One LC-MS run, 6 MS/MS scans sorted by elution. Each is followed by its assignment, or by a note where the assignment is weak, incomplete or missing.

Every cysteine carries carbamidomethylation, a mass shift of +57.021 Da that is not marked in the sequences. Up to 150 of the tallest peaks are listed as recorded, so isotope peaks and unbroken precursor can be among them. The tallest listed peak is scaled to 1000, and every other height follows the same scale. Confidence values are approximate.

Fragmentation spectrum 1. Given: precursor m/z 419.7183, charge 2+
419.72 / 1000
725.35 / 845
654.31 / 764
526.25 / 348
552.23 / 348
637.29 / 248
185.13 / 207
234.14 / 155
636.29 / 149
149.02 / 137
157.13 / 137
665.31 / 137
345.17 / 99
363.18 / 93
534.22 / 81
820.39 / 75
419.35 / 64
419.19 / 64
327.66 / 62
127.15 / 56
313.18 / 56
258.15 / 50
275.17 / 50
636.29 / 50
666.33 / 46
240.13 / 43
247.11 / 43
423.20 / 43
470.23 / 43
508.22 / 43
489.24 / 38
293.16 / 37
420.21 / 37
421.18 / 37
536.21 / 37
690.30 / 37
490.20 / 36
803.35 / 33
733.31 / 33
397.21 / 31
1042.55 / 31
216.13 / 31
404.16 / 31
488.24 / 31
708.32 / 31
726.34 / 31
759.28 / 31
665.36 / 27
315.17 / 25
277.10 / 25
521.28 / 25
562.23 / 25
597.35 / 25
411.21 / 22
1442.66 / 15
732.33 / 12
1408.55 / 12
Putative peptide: LAQYESK
Probability correct: 60%
Other possibilities: something unlisted, 40%
Peaks accounted for:
m/z 234.14: y2
m/z 526.25: y4
m/z 654.31: y5
m/z 327.66: y5(2+)
m/z 725.35: y6
m/z 363.18: y6(2+)
m/z 185.13: b2
m/z 313.18: b3
m/z 345.17: y3-H2O
m/z 636.29: y5-H2O
m/z 637.29: y5-NH3
m/z 708.32: y6-NH3
m/z 157.13: a2
m/z 411.21: p-NH3(2+)
m/z 419.72: p(2+)

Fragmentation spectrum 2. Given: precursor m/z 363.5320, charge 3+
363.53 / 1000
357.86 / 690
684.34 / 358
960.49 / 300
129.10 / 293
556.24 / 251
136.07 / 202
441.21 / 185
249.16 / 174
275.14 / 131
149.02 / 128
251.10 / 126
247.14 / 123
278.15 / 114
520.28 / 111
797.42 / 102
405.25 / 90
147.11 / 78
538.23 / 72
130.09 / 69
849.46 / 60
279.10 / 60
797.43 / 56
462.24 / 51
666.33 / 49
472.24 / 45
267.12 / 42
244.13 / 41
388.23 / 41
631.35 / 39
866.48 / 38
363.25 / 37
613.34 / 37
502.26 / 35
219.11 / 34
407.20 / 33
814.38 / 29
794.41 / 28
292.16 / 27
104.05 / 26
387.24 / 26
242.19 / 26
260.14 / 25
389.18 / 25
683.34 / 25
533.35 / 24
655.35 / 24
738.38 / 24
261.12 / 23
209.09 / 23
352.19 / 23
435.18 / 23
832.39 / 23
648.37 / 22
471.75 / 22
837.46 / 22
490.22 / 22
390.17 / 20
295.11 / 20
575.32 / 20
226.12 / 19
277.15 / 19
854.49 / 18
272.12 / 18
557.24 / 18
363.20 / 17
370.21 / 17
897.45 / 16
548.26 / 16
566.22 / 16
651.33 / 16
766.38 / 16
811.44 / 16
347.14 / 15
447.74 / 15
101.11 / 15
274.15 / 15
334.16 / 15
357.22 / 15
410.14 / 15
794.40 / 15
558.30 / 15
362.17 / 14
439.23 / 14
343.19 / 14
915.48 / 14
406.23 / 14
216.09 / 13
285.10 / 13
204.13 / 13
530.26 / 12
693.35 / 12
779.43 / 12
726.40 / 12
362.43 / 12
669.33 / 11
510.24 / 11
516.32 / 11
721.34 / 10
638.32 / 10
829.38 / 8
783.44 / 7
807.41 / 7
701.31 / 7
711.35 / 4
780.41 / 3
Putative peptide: KYIKDYMK
Probability correct: 99%
Other possibilities: nothing close
PTMs: none | Chemical formula: C51H81N11O13S | Precursor error: +0.5 ppm | Explained intensity: 75% | Bonds covered: 7 of 7 | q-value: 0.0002
Peaks accounted for:
m/z 147.11: y1
m/z 278.15: y2
m/z 441.21: y3
m/z 556.24: y4
m/z 684.34: y5
m/z 797.42: y6
m/z 960.49: y7
m/z 292.16: b2
m/z 405.25: b3
m/z 533.35: b4
m/z 648.37: b5
m/z 811.44: b6
m/z 406.23: b6(2+)
m/z 471.75: b7(2+)
m/z 129.10: y1-H2O
m/z 130.09: y1-NH3
m/z 260.14: y2-H2O
m/z 538.23: y4-H2O
m/z 666.33: y5-H2O
m/z 334.16: y5-NH3(2+)
m/z 779.43: y6-H2O
m/z 780.41: y6-NH3
m/z 472.24: y7-NH3(2+)
m/z 274.15: b2-H2O
m/z 275.14: b2-NH3
m/z 387.24: b3-H2O
m/z 388.23: b3-NH3
m/z 516.32: b4-NH3
m/z 631.35: b5-NH3
m/z 794.41: b6-NH3
m/z 101.11: a1
m/z 783.44: a6
m/z 357.86: p-NH3(3+)
m/z 363.53: p(3+)
m/z 242.19: internal IK
m/z 244.13: internal KD
m/z 251.10: internal DY-CO
m/z 279.10: internal DY
m/z 295.11: internal YM
m/z 410.14: internal DYM
m/z 520.28: internal YIKD
m/z 104.05: imm M
m/z 136.07: imm Y
m/z 557.24: y4 iso1

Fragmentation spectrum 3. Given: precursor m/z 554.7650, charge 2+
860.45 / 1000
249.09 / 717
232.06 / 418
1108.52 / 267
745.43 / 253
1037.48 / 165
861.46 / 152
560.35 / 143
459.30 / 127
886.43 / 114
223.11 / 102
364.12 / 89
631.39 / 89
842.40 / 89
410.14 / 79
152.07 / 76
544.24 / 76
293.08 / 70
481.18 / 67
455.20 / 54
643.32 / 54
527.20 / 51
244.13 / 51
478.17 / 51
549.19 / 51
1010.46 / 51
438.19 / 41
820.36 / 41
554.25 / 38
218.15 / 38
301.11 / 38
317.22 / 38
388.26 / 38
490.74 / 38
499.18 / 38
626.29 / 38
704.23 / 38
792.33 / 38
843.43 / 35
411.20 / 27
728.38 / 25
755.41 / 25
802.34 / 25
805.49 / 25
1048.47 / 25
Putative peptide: M[Oxidation]TDDKDVLR
Probability correct: 25%
Other possibilities: something unlisted, 75%
Peaks accounted for:
m/z 745.43: y6
m/z 860.45: y7
m/z 249.09: b2
m/z 364.12: b3
m/z 843.43: y7-NH3
m/z 1108.52: p
m/z 244.13: internal DK
m/z 861.46: y7 iso1

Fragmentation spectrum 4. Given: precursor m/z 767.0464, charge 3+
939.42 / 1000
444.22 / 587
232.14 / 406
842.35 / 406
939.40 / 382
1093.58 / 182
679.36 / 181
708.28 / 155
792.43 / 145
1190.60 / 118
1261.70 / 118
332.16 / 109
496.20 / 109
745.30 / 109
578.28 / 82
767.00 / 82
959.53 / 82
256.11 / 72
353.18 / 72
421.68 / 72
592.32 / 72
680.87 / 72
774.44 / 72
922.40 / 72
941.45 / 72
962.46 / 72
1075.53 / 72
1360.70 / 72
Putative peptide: IPAYFVTVSDPAVPPGEDPDGR
Probability correct: 90%
Other possibilities: nothing close
PTMs: none | Chemical formula: C104H155N25O34 | Precursor error: +0.2 ppm | Explained intensity: 66% | Bonds covered: 8 of 21 | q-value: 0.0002 | Source protein: Valine--tRNA ligase (VARS1, P26640) | Position in protein: 731-752 | Species: Homo sapiens
Peaks accounted for:
m/z 232.14: y2
m/z 444.22: y4
m/z 745.30: y7
m/z 842.35: y8
m/z 421.68: y8(2+)
m/z 939.42: y9
m/z 592.32: b5
m/z 792.43: b7
m/z 1190.60: b11
m/z 1360.70: b13
m/z 922.40: y9-NH3
m/z 1075.53: b10-H2O
m/z 332.16: internal PAY
m/z 496.20: internal PPGED

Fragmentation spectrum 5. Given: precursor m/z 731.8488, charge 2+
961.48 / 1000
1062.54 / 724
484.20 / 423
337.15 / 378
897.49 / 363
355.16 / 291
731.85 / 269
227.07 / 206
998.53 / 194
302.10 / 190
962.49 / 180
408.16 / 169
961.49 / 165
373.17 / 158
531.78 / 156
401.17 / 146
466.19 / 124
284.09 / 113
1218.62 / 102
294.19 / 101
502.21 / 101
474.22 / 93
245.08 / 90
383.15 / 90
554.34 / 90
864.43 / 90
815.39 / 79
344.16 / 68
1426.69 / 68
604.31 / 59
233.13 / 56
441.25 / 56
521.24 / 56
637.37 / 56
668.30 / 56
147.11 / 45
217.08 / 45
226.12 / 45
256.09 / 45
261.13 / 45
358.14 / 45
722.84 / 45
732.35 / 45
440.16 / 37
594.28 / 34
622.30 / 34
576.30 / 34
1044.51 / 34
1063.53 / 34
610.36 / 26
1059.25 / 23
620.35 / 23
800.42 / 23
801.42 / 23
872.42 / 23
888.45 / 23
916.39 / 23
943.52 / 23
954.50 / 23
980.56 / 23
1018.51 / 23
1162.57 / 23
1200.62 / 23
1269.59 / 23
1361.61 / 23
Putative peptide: EDGVTPYM[Oxidation]IFFK
Probability correct: 99%
Other possibilities: nothing close
PTMs: oxidation on M8 | Chemical formula: C69H99N13O20S | Precursor error: -1.3 ppm | Explained intensity: 58% | Bonds covered: 9 of 11 | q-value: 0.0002 | Source protein: Translationally-controlled tumor protein (TPT1, P13693) | Position in protein: 153-164 | Species: Homo sapiens
Peaks accounted for:
m/z 147.11: y1
m/z 294.19: y2
m/z 441.25: y3
m/z 554.34: y4
m/z 864.43: y6
m/z 961.49: y7
m/z 1062.54: y8
m/z 531.78: y8(2+)
m/z 1218.62: y10
m/z 245.08: b2
m/z 302.10: b3
m/z 401.17: b4
m/z 502.21: b5
m/z 637.37: y5-CH4SO
m/z 897.49: y7-CH4SO
m/z 1200.62: y10-H2O
m/z 227.07: b2-H2O
m/z 284.09: b3-H2O
m/z 484.20: b5-H2O
m/z 217.08: a2
m/z 373.17: a4
m/z 474.22: a5
m/z 722.84: p-H2O(2+)
m/z 731.85: p(2+)
m/z 408.16: internal PYM[Oxidation]
m/z 815.39: internal PYM[Oxidation]IFF
m/z 732.35: p(2+) iso1
m/z 962.49: y7 iso1

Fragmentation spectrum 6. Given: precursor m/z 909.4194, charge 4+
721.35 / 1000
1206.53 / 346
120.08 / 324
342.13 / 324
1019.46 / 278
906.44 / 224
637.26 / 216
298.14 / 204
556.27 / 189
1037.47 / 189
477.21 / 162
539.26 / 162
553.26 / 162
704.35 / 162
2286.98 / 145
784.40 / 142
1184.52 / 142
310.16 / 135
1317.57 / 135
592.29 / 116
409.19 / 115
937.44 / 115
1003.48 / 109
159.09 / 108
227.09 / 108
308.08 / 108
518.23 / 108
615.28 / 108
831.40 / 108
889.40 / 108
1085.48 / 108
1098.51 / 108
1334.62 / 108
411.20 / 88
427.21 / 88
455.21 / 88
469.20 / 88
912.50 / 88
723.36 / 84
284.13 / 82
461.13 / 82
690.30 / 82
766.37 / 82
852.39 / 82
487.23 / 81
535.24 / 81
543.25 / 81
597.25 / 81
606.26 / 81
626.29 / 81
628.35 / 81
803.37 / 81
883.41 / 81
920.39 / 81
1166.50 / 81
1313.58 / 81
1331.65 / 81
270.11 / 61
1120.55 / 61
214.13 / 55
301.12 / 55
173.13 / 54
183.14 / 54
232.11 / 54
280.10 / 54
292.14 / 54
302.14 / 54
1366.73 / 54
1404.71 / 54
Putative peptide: VSLTCM[Oxidation]ITDFFPEDITVEWQWNGQPAENYK
Probability correct: 60%
Other possibilities: something unlisted, 40%
Peaks accounted for:
m/z 553.26: y4
m/z 721.35: y6
m/z 906.44: y8
m/z 1206.53: y10
m/z 1334.62: y11
m/z 1037.47: b9
m/z 1184.52: b10
m/z 831.40: y7-H2O
m/z 889.40: y8-NH3
m/z 1317.57: y11-NH3
m/z 543.25: b5-H2O
m/z 690.30: b6-H2O
m/z 803.37: b7-H2O
m/z 1019.46: b9-H2O
m/z 1166.50: b10-H2O
m/z 1313.58: b11-H2O
m/z 298.14: internal PAE
m/z 342.13: internal PED
m/z 455.21: internal PEDI
m/z 120.08: imm F
m/z 159.09: imm W

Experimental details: Organism of origin: Homo sapiens. The study maps proteins that bind TCTP (translationally controlled tumour protein) in human cells. FLAG-tagged TCTP was immunoprecipitated with anti-FLAG antibody and co-purified proteins were identified and quantified by SWATH. The single deposited run is a data-dependent acquisition peak list. Anti-FLAG immunoprecipitation of TCTP complexes, protein digestion, LC-MS/MS on a TripleTOF 5600 with data-dependent acquisition (spectral library) and SWATH acquisition. Experimental condition: extract: anti-FLAG immunoprecipitation. The proteins underwent trypsin digestion. For these measurements the instrument was TripleTOF 5600.